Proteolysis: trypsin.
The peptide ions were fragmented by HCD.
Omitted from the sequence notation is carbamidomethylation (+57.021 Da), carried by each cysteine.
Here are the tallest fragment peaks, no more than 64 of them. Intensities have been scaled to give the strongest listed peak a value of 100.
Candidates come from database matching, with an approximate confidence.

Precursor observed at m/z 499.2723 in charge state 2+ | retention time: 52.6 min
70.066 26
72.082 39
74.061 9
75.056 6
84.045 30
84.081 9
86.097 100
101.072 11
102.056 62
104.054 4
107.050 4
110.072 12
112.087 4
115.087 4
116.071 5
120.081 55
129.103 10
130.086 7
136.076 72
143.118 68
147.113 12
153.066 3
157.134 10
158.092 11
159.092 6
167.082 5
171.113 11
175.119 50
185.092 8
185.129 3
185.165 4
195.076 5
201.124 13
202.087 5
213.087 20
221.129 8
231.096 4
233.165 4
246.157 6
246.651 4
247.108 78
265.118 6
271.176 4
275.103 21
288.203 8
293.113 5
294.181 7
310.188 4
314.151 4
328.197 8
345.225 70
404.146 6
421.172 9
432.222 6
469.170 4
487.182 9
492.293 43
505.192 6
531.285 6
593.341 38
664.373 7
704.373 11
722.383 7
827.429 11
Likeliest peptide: GIYEQLFK
Posterior probability: 95%
Next best: none close
Formula: C48H72N10O13
Monoisotopic mass: 996.5280 Da
Mass error: +2.0 ppm
Explained intensity: 43%
Cleavages seen: 4 of 7
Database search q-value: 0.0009
Peaks accounted for:
70.066 26 unknown
72.082 39 unknown
74.061 9 unknown
75.056 6 unknown
84.045 30 imm E-H2O
84.081 9 imm K-NH3
86.097 100 imm L/I
101.072 11 imm Q
102.056 62 imm E
104.054 4 unknown
107.050 4 unknown
110.072 12 unknown
112.087 4 unknown
115.087 4 unknown
116.071 5 unknown
120.081 55 imm F
129.103 10 y1-H2O
130.086 7 y1-NH3
136.076 72 imm Y
143.118 68 a2
147.113 12 y1
153.066 3 unknown
157.134 10 unknown
158.092 11 unknown
159.092 6 unknown
167.082 5 unknown
171.113 11 b2
175.119 50 unknown
185.092 8 unknown
185.129 3 unknown
185.165 4 unknown
195.076 5 unknown
201.124 13 unknown
202.087 5 unknown
213.087 20 unknown
221.129 8 unknown
231.096 4 unknown
233.165 4 unknown
246.157 6 unknown
246.651 4 unknown
247.108 78 unknown
265.118 6 unknown
271.176 4 unknown
275.103 21 unknown
288.203 8 unknown
293.113 5 unknown
294.181 7 y2
310.188 4 unknown
314.151 4 unknown
328.197 8 unknown
345.225 70 unknown
404.146 6 unknown
421.172 9 YEQ internal
432.222 6 unknown
469.170 4 unknown
487.182 9 unknown
492.293 43 unknown
505.192 6 unknown
531.285 6 unknown
593.341 38 unknown
664.373 7 y5
704.373 11 unknown
722.383 7 unknown
827.429 11 y6